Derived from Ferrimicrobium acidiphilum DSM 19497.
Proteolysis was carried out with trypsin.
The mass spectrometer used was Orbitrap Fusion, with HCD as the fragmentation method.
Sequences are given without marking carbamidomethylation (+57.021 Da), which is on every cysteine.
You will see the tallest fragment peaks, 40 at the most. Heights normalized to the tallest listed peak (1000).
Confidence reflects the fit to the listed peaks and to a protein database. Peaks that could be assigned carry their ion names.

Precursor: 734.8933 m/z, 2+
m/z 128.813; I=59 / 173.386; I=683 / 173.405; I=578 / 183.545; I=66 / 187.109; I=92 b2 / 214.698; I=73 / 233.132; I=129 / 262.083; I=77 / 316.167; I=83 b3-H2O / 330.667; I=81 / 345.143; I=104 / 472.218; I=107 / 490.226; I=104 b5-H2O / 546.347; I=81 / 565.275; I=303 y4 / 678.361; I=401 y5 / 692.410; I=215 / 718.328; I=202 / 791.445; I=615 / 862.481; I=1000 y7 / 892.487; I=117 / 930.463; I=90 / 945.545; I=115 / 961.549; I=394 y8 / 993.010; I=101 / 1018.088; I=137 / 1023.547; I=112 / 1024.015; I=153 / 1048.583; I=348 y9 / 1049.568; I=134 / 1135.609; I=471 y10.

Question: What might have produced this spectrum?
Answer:
1) VSFSSVALLENFR, probability 0.99

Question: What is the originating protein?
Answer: Large ribosomal subunit protein uL1 (rplA, A0A0D8FYQ8), residues 176 to 188.

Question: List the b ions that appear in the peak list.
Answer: b2.

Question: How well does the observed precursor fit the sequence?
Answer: Calculation gives m/z 734.8934, hence an error of -0.1 ppm.

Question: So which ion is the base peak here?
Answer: At m/z 862.481: y7, corresponding to the last 7 residues (ALLENFR), charge 1+.